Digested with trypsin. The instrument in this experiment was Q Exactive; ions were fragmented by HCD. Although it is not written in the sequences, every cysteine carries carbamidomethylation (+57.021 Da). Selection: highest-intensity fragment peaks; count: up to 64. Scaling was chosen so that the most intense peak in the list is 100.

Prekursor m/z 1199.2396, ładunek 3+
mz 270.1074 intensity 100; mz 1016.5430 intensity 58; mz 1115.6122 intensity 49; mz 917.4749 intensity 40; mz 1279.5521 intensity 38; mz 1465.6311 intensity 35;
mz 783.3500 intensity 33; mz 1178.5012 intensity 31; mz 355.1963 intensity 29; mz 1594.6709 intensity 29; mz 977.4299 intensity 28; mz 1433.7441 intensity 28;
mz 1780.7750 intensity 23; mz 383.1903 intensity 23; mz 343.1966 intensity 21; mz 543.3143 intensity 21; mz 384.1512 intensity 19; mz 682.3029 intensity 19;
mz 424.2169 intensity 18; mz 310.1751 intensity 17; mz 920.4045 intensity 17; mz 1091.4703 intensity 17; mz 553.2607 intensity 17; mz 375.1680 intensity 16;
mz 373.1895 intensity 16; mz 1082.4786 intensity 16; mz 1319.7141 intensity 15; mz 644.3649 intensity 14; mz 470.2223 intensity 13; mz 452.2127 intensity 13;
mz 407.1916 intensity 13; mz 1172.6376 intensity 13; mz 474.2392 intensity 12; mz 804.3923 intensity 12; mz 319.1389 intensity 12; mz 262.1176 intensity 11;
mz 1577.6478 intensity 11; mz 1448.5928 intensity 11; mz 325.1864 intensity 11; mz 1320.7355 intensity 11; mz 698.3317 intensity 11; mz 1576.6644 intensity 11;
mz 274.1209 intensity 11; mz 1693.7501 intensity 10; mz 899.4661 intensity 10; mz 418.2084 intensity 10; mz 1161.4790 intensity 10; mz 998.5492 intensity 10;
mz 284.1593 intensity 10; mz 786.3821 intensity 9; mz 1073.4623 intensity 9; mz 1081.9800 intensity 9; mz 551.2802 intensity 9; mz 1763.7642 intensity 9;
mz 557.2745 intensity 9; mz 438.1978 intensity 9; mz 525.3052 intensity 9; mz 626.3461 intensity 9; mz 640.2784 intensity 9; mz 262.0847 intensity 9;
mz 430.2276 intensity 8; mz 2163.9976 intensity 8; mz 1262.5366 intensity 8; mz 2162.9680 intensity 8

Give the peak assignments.
- 262.0847: int(TC)
- 262.1176: int(FN)
- 270.1074: int(PGD)
- 274.1209: int(CL)
- 310.1751: y2
- 319.1389: int(GFN)
- 325.1864: b3-H2O
- 343.1966: b3
- 373.1895: int(CLV)
- 375.1680: int(LTC)
- 383.1903: int(PGDI)
- 384.1512: int(NPGD)
- 407.1916: y3-NH3
- 418.2084: int(VGFN)
- 424.2169: y3
- 430.2276: b4
- 470.2223: int(PGDIS)
- 474.2392: int(TCLV)
- 525.3052: b5-H2O
- 543.3143: b5
- 553.2607: y4
- 626.3461: b6-H2O
- 640.2784: y11²⁺
- 644.3649: b6
- 682.3029: y5
- 783.3500: y6
- 786.3821: b7-H2O
- 804.3923: b7
- 899.4661: b8-H2O
- 917.4749: b8
- 920.4045: y7
- 977.4299: y8
- 1016.5430: b9
- 1073.4623: y9-H2O
- 1081.9800: y19²⁺
- 1082.4786: y19²⁺ iso1
- 1091.4703: y9
- 1115.6122: b10
- 1161.4790: y10-NH3
- 1172.6376: b11
- 1178.5012: y10
- 1262.5366: y11-NH3
- 1279.5521: y11
- 1319.7141: b12
- 1433.7441: b13
- 1448.5928: y12-NH3
- 1465.6311: y12
- 1576.6644: y13-H2O
- 1577.6478: y13-NH3
- 1594.6709: y13
- 1693.7501: y14
- 1763.7642: y15-NH3
- 1780.7750: y15
- 2162.9680: y19

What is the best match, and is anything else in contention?
KDVSLTCLVVGFNPGDISVEWTSNGHTEENYK [99%]

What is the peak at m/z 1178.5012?
m/z 1178.5012 is labelled y10, which refers to the last 10 residues (SNGHTEENYK), charge 1+.